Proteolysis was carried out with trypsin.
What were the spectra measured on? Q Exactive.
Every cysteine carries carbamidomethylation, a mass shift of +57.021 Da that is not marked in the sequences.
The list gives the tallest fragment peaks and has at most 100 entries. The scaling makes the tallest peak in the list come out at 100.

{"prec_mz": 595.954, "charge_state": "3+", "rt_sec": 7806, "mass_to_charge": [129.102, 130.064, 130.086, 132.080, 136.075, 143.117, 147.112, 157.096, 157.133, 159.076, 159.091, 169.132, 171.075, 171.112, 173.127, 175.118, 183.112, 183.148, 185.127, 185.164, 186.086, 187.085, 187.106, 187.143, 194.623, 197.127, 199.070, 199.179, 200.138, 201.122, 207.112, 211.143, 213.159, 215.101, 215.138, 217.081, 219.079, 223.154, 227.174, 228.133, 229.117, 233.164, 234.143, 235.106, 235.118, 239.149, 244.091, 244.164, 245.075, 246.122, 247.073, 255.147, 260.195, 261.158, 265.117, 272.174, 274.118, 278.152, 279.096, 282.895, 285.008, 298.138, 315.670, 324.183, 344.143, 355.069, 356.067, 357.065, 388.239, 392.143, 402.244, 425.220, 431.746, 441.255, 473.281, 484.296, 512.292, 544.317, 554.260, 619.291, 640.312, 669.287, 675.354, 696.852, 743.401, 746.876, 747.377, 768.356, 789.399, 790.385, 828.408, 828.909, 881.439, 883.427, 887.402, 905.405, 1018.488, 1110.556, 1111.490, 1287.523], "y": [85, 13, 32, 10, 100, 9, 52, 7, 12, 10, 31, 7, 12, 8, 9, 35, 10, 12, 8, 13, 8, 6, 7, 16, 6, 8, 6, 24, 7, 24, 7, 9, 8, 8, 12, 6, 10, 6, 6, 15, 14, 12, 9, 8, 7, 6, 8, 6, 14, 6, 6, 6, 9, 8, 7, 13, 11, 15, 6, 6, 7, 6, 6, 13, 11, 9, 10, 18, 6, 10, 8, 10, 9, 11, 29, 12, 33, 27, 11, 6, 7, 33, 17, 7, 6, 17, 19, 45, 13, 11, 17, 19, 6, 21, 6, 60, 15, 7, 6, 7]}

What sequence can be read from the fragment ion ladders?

The precursor's neutral mass is 1784.840 Da, given m/z 595.954 and charge 3+.

y fragments, read from the C-terminus, starting with one water and one proton (19.018):
y1 147.112: +128.094 = K
y2 278.152: +131.040 = M
y3 425.220: +147.068 = F
y4 554.260: +129.040 = E
y5 669.287: +115.027 = D
y6 768.356: +99.069 = V
y7 881.439: +113.083 = L/I
y9 1111.490: +230.051 = maybe D + D
From the final y ion to the full peptide (MH+): 674.36 = residues not identified by this step

From a start of one proton (1.007), the b ions read from the N-terminal end:
b(n) 441.255: +440.248 = residues not identified by this step
b(n) 512.292: +71.037 = A
b(n) 675.354: +163.062 = Y
b(n) 790.385: +115.031 = D
b(n) 905.405: +115.020 = D
b(n) 1018.488: +113.083 = L/I

Partial sequence: {440.248}AYDDLVDEFMK. L = Leu or Ile.

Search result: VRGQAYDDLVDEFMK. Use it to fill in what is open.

440.248: VRGQ, 440.250 by calculation
Its calculated mass is 1784.840 Da, and the precursor gives 1784.840.

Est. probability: 0.99
Interpreted peaks: y1-H2O (129.102) | y1-NH3 (130.086) | immonium Y (136.075) | y1 (147.112) | b2-NH3 (239.149) | y2 (278.152) | internal DDL (344.143) | internal DEF (392.143) | y3 (425.220) | b4 (441.255) | a5 (484.296) | b5 (512.292) | y4 (554.260) | y5 (669.287) | b6 (675.354) | y6 (768.356) | b7 (790.385) | y7 (881.439) | b8-H2O (887.402) | b8 (905.405) | b9 (1018.488) | y9 (1111.490)